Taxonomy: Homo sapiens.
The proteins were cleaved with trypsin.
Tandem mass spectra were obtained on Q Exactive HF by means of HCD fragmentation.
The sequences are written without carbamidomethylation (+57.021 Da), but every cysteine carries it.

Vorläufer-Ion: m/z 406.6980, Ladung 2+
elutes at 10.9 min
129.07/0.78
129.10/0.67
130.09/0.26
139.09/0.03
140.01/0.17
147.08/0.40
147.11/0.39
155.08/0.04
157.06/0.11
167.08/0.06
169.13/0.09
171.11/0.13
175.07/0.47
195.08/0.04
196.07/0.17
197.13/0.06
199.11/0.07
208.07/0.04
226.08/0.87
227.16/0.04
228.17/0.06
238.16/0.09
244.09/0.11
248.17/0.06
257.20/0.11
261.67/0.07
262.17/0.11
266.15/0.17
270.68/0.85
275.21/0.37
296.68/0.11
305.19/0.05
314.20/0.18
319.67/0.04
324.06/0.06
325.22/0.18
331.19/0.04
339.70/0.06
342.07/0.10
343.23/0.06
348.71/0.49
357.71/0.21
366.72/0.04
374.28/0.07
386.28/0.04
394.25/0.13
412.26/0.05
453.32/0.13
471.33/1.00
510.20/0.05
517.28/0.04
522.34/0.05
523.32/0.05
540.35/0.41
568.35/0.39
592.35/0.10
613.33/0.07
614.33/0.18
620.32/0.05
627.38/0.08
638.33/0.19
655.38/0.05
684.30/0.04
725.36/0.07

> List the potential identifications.
SSS(+79.97)PVKK - 99%

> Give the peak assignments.
147.11: y1 | 275.21: y2 | 374.28: y3 | 471.33: y4 | 638.33: y5 | 319.67: y5++ | 725.36: y6 | 175.07: b2 | 342.07: b3 | 129.10: y1-H2O | 130.09: y1-NH3 | 257.20: y2-H2O | 453.32: y4-H2O | 540.35: y5-H3PO4 | 620.32: y5-H2O | 270.68: y5-H3PO4++ | 627.38: y6-H3PO4 | 314.20: y6-H3PO4++ | 157.06: b2-H2O | 244.09: b3-H3PO4 | 324.06: b3-H2O | 147.08: a2 | 357.71: precursor-H3PO4++ | 169.13: internal PV-CO | 197.13: internal PV | 228.17: internal VK | 325.22: internal PVK

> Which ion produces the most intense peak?
Ion: y4. m/z: 471.33. Corresponds to the last 4 residues (PVKK), charge 1+.

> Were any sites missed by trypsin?
1, C-terminal to K6.

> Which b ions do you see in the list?
b2 and b3.

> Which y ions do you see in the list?
y1, y2, y3, y4, y5 and y6.